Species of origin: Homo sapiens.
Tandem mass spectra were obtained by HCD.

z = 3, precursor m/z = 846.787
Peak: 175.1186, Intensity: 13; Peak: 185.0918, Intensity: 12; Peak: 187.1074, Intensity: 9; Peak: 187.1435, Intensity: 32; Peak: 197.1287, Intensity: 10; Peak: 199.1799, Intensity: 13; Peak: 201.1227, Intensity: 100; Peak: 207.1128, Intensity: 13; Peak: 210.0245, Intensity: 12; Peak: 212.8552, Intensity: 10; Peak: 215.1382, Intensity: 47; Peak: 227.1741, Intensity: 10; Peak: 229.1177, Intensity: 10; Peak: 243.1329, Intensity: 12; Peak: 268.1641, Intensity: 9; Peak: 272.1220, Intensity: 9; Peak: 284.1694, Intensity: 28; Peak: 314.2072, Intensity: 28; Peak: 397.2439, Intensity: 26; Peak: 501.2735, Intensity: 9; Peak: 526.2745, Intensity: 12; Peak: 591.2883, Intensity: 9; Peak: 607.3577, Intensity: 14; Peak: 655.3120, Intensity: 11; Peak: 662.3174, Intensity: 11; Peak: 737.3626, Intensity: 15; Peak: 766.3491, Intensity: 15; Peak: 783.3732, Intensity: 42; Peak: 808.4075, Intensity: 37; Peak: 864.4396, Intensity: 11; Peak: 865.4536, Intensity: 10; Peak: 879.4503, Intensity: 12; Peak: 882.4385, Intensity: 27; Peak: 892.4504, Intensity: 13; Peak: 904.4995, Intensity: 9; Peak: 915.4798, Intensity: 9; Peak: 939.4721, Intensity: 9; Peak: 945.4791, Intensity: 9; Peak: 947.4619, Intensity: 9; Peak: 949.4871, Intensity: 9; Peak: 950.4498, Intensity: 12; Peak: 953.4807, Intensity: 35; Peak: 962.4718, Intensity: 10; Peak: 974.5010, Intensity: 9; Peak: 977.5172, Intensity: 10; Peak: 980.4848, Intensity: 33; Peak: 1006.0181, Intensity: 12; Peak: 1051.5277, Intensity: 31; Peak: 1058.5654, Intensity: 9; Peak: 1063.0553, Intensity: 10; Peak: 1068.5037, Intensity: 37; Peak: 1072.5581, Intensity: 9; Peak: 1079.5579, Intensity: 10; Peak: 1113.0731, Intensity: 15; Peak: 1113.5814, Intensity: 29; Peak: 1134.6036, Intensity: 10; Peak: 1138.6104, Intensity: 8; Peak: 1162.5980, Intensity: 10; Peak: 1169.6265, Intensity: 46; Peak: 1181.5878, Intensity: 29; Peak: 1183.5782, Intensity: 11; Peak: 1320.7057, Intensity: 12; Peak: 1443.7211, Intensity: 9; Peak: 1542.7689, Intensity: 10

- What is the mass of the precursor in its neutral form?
  2537.339 Da. Working: subtract the proton mass 1.00728 from the m/z, then multiply by 3.

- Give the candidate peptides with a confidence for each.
  TVLTLLDKLVNM[Oxidation]LDAVQENQHK
Assignment confidence: 0.99

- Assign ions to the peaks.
    201.1227 b2
  215.1382 LT internal
  1169.6265 y20^2
  783.3732 y6
  1068.5037 y9
  953.4807 y8
  187.1435 LT-CO internal
  1181.5878 y10
  1113.5814 y19^2 iso1
  314.2072 b3
  284.1694 y2
  882.4385 y7
  397.2439 b4-H2O
  1113.0731 y19^2
  766.3491 y6-NH3
  199.1799 LL-CO internal
  526.2745 y4
  1006.0181 y17^2
  864.4396 y7-H2O
  655.3120 y5
  229.1177 LD internal
  197.1287 LT-H2O internal
  227.1741 LL internal
  949.4871 y16^2
  591.2883 y10^2